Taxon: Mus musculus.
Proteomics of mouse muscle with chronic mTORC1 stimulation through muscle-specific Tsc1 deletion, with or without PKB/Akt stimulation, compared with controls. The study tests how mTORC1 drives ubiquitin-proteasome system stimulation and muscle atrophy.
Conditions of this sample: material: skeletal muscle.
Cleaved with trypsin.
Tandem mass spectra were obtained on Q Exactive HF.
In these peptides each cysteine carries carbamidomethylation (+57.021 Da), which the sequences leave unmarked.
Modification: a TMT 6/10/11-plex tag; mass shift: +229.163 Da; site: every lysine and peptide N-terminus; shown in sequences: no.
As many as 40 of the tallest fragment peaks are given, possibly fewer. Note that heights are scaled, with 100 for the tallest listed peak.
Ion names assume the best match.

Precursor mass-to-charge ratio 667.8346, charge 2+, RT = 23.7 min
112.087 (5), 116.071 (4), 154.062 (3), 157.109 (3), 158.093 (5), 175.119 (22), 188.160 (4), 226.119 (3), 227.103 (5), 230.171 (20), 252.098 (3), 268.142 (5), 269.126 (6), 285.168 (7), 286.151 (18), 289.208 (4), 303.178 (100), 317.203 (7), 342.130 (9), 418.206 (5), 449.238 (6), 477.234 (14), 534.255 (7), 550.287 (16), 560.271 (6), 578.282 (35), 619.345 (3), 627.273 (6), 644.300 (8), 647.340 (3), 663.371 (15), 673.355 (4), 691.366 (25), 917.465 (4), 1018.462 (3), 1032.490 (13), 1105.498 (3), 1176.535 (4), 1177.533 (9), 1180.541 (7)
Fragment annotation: 175.12 [y1 +R] | 303.18 [y2 +Q] | 418.21 [y3 +D] | 644.30 [y5 +PE] | 1018.46 [y8 +NM[Oxidation]I] | 317.20 [b1 +S] | 578.28 [b3 +NM[Oxidation]] | 691.37 [b4 +I] | 917.47 [b6 +PE] | 1032.49 [b7 +D] | 157.11 [y1-18] | 158.09 [y1-17] | 285.17 [y2-18] | 286.15 [y2-17] | 627.27 [y5-17] | 560.27 [b3-18] | 673.36 [b4-18] | 289.21 [a1] | 550.29 [a3] | 663.37 [a4] | 227.10 [PE internal] | 342.13 [PED internal] | 112.09 [immonium R-17] | 230.17 [tag ion]
What it could be:
#1 SNM[Oxidation]IPEDQR	0.99
Mods: oxidation on M3
Monoisotopic mass: 1333.6499 Da
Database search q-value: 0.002
Neutral mass: 1333.655 Da
Peptide ends: one end was not made by the enzyme
Residues whose order the peaks leave open: N2-M3, P5-E6